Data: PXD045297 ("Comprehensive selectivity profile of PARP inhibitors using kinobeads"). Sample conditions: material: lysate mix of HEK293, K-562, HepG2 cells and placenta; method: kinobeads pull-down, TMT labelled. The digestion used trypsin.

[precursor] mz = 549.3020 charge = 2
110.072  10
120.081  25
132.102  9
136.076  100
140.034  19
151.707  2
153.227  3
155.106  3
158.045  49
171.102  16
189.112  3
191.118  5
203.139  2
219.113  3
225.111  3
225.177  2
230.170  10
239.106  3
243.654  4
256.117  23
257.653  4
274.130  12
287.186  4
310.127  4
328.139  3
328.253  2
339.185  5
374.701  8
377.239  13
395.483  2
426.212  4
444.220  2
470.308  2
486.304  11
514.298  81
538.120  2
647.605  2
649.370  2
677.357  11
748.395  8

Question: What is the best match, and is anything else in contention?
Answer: [+229.1629]-FHYAFAL (99%)

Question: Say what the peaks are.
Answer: 132.102: y1+ +L, 203.139: y2+ +A, 377.239: b1+ +[+229.1629]-F, 514.298: b2+ +H, 677.357: b3+ +Y, 748.395: b4+ +A, 374.701: b4++, 486.304: a2+, 649.370: a3+, 191.118: AF-CO internal, 219.113: AF internal, 110.072: imm H, 120.081: imm F, 136.076: imm Y, 230.170: whole tag

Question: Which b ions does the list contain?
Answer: b1, b2, b3 and b4.

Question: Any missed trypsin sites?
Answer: None.

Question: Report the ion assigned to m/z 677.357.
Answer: m/z 677.357 is due to b3+, that is, the first 3 residues (FHY), charge 1+.